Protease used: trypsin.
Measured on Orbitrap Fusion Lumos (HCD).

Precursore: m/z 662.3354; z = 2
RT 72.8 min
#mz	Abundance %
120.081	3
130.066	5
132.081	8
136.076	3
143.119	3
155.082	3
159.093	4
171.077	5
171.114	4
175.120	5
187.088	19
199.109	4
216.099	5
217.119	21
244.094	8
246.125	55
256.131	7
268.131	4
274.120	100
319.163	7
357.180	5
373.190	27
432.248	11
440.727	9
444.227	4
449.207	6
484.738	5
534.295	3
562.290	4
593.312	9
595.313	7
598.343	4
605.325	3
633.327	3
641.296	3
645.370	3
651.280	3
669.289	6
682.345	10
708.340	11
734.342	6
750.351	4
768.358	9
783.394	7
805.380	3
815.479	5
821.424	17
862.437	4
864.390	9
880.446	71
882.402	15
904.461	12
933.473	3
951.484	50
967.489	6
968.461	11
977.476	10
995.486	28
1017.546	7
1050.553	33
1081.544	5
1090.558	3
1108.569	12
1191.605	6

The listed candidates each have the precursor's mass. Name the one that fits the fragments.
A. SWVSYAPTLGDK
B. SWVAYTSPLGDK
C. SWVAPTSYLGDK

Chosen: C (SWVAPTSYLGDK). Matched b and y ions stand at 6 for A, 10 for B and 12 for C.

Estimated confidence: 99%
Fragment ions:
b2	274.120
y8	880.446
a2	246.125
y9	951.484
y10	1050.553
b3	373.190
y4	432.248
y6	682.345
y8++	440.727
y7	783.394
y5	595.313
y3	319.163
internal-PTSY	449.207
internal-APTS	357.180
y8-H2O	862.437
internal-PT	199.109
internal-PTSYL	562.290
immonium W	159.093
b4	444.227
internal-VA	171.114
y9-H2O	933.473
internal-VA-CO	143.119
immonium Y	136.076